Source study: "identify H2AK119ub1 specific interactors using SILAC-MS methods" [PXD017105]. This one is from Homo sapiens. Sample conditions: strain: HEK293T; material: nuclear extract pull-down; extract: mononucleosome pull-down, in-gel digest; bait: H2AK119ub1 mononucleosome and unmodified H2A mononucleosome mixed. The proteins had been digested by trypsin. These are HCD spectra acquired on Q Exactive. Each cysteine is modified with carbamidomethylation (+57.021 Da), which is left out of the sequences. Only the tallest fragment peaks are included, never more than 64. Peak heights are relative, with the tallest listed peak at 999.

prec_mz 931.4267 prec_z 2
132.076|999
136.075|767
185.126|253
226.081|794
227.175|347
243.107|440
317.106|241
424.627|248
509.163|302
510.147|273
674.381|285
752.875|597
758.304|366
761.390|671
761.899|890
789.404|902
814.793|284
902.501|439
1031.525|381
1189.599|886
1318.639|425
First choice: NQGDEEGTEIDTLQFR[Label:13C(6)15N(4)], 0.99
Modified residues: a heavy SILAC label on R16
Elemental formula: C70[13C]6H118N18[15N]4O32
Theoretical neutral mass: 1860.8365 Da
Matched intensity: 45%
Bonds covered: 8 of 15
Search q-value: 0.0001
From protein: DNA-directed RNA polymerases I and III subunit RPAC1 (POLR1C, O15160)
Residues: 126-141
Observed mass: 1860.839 Da
Assignments:
  789.40 y6
  1189.60 y10
  226.08 b2-17
  243.11 b2
  902.50 y7
  1318.64 y11
  1031.53 y8
  674.38 y5
  185.13 y1